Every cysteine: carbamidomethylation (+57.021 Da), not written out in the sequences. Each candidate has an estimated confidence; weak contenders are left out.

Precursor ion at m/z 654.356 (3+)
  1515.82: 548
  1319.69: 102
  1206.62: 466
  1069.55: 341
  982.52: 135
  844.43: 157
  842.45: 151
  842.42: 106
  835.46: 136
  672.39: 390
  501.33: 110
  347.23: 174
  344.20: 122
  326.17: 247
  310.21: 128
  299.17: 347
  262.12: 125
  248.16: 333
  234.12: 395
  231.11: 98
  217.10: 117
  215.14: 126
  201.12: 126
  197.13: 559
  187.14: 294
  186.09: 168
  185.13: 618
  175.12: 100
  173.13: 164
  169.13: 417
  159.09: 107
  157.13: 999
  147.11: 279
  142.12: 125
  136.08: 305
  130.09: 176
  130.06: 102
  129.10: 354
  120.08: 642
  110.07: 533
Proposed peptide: LANFPVIHSFYPVEVTK
Estimated probability: 99%
Mods: none
Elemental formula: C95H141N21O24
Monoisotopic mass: 1960.0458 Da
Share of listed intensity explained: 85%
Cleavages seen: 12 of 16
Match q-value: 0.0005
Residues the ladder does not order: L1-A2, P5-V6, P12-E14
Ion assignments:
  1515.82: 548 [y_13]
  1319.69: 102 [y_11]
  1206.62: 466 [y_10]
  1069.55: 341 [y_9]
  982.52: 135 [y_8]
  844.43: 157 [?]
  842.45: 151 [?]
  842.42: 106 [?]
  835.46: 136 [y_7]
  672.39: 390 [y_6]
  501.33: 110 [?]
  347.23: 174 [y_3]
  344.20: 122 [internal-FPV]
  326.17: 247 [internal-PVE]
  310.21: 128 [internal-PVI]
  299.17: 347 [b_3]
  262.12: 125 [internal-NF]
  248.16: 333 [y_2]
  234.12: 395 [internal-NF-CO]
  231.11: 98 [?]
  217.10: 117 [?]
  215.14: 126 [?]
  201.12: 126 [internal-VT]
  197.13: 559 [internal-PV]
  187.14: 294 [?]
  186.09: 168 [internal-AN]
  185.13: 618 [b_2]
  175.12: 100 [?]
  173.13: 164 [internal-VT-CO]
  169.13: 417 [internal-PV-CO]
  159.09: 107 [?]
  157.13: 999 [a_2]
  147.11: 279 [y_1]
  142.12: 125 [?]
  136.08: 305 [Y immonium]
  130.09: 176 [y_1-NH3]
  130.06: 102 [?]
  129.10: 354 [y_1-H2O]
  120.08: 642 [F immonium]
  110.07: 533 [H immonium]

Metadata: Proteins were digested with trypsin. Recorded on Q Exactive. Processing: isotope clusters collapsed and converted to charge 1; other peaks left as measured.